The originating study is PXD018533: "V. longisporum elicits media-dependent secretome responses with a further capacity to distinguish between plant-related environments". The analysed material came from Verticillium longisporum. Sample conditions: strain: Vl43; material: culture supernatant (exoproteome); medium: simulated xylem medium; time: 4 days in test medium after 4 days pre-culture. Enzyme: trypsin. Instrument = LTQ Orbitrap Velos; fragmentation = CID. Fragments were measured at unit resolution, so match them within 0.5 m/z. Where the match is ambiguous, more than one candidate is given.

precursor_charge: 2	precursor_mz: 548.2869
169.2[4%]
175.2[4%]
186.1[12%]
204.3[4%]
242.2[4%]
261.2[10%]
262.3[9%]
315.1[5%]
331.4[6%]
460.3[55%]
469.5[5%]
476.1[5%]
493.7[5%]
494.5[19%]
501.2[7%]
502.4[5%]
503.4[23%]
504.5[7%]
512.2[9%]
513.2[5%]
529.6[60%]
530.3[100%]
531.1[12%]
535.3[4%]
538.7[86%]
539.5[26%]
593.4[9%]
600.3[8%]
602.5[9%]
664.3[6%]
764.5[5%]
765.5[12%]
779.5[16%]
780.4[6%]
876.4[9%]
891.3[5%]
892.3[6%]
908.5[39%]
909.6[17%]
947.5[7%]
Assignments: y2 +GK at 204.3, y5 +N[Deamidated]AI at 503.4, y6 +V at 602.5, y7 +Y at 765.5, y9++ +TA at 469.5, b4 at 331.4, b5 +Y at 494.5, b6 +V at 593.4, b8 +N[Deamidated]A at 779.5, b3-H2O at 242.2, y5 iso1 at 504.5, b8 iso1 at 780.4
Peptide matches:
1. ASTAYVN[Deamidated]AIGK [95%]
Mods: deamidation on N7
Mass error: -1.4 ppm
Bonds covered: 6 of 10
Neutral mass: 1094.559 Da
Stretches of unproven order: A1-S2, T3-A4, N7-A8, G10-K11